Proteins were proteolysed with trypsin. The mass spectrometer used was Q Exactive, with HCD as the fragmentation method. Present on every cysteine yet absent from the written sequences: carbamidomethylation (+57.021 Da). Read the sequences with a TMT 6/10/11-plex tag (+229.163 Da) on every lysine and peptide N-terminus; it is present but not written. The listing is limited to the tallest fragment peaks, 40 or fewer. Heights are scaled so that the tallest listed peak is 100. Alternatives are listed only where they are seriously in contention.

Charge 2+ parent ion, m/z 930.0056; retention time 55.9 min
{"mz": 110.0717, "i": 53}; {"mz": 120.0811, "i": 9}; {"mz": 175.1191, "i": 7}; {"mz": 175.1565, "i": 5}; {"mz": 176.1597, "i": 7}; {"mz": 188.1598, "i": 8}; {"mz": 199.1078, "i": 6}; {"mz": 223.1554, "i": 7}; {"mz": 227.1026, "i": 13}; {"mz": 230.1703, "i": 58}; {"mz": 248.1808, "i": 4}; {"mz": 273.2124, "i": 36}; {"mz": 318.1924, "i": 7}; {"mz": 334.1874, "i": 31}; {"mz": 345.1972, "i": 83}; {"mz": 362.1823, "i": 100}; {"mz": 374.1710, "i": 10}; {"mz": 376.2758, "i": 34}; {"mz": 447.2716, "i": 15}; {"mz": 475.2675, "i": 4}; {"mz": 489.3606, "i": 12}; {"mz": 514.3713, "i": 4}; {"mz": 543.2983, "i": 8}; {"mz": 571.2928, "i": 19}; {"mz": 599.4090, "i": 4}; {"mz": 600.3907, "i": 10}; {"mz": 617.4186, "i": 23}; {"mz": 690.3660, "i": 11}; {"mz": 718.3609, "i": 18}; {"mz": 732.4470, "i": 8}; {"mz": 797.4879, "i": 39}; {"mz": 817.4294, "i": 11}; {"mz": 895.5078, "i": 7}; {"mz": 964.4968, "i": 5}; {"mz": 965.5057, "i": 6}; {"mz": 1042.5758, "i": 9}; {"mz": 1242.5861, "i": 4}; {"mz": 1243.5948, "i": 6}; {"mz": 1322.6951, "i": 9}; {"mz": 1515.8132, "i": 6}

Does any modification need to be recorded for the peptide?
Modifications to report: none.

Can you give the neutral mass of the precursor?
By the relation M = (m/z − 1.00728) × 2, M is 1857.997 Da.

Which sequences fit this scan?
DPEFVFYDQLK
How sure: 0.99

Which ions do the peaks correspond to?
immonium F 120.0811, tag ion 230.1703, b1+ 345.1972, PEF internal 374.1710, y1+ 376.2758, y2+ 489.3606, a3+ 543.2983, b3+ 571.2928, y3-H2O+ 599.4090, y3-NH3+ 600.3907, y3+ 617.4186, a4+ 690.3660, b4+ 718.3609, y4+ 732.4470, b5+ 817.4294, y5+ 895.5078, b6+ 964.4968, b6+ iso1 965.5057, y6+ 1042.5758, b8+ 1242.5861, b8+ iso1 1243.5948

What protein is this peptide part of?
BOS complex subunit NCLN (Ncln, Q8VCM8), residues 501 to 511.

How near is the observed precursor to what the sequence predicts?
Using the theoretical m/z of 930.0032, one obtains an error of +2.6 ppm.

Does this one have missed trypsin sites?
Count: 0.

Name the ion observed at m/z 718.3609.
mz=718.3609; ion=b4+; description=the first 4 residues (DPEF), charge 1+